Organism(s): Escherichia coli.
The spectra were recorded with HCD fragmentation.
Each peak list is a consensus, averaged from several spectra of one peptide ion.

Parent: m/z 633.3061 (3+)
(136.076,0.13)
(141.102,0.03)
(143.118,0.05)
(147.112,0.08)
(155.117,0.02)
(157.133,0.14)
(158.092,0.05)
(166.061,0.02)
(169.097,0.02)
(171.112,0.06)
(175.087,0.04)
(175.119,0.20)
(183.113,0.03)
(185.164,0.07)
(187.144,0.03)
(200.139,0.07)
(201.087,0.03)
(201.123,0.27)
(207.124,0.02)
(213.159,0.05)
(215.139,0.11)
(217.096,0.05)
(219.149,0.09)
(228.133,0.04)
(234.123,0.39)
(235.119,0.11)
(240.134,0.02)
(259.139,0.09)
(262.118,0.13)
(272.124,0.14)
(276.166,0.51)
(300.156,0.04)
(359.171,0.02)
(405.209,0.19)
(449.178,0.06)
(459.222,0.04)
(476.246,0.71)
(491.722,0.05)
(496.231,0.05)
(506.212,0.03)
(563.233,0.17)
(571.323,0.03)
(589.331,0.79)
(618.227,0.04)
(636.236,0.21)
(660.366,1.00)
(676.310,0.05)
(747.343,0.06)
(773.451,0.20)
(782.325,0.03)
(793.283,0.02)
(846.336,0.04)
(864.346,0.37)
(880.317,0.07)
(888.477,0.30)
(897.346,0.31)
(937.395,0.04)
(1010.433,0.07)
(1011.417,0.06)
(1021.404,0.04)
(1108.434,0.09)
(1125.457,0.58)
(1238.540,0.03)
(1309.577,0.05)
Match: NFPHGNDDIDIALAETR 99%
Calculated monoisotopic mass: 1896.8966 Da
Bond coverage: 13 of 16
Taxon: Escherichia coli
Residues whose order the peaks leave open: N1-F2, G5-D7
Assigned peaks:
(136.076,0.13) = none
(141.102,0.03) = none
(143.118,0.05) = none
(147.112,0.08) = none
(155.117,0.02) = none
(157.133,0.14) = none
(158.092,0.05) = y1-NH3
(166.061,0.02) = none
(169.097,0.02) = none
(171.112,0.06) = none
(175.087,0.04) = none
(175.119,0.20) = y1
(183.113,0.03) = none
(185.164,0.07) = none
(187.144,0.03) = none
(200.139,0.07) = none
(201.087,0.03) = AE internal
(201.123,0.27) = none
(207.124,0.02) = PH-CO internal
(213.159,0.05) = none
(215.139,0.11) = none
(217.096,0.05) = none
(219.149,0.09) = none
(228.133,0.04) = none
(234.123,0.39) = a2
(235.119,0.11) = PH internal
(240.134,0.02) = none
(259.139,0.09) = y2-NH3
(262.118,0.13) = b2
(272.124,0.14) = none
(276.166,0.51) = y2
(300.156,0.04) = DIA internal
(359.171,0.02) = b3
(405.209,0.19) = y3
(449.178,0.06) = b8²⁺
(459.222,0.04) = y4-NH3
(476.246,0.71) = y4
(491.722,0.05) = none
(496.231,0.05) = b4
(506.212,0.03) = none
(563.233,0.17) = b10²⁺
(571.323,0.03) = y5-H2O
(589.331,0.79) = y5
(618.227,0.04) = none
(636.236,0.21) = PHGNDD internal
(660.366,1.00) = y6
(676.310,0.05) = none
(747.343,0.06) = none
(773.451,0.20) = y7
(782.325,0.03) = b7
(793.283,0.02) = none
(846.336,0.04) = none
(864.346,0.37) = none
(880.317,0.07) = b8-NH3
(888.477,0.30) = y8
(897.346,0.31) = b8
(937.395,0.04) = none
(1010.433,0.07) = b9
(1011.417,0.06) = none
(1021.404,0.04) = none
(1108.434,0.09) = b10-NH3
(1125.457,0.58) = b10
(1238.540,0.03) = b11
(1309.577,0.05) = b12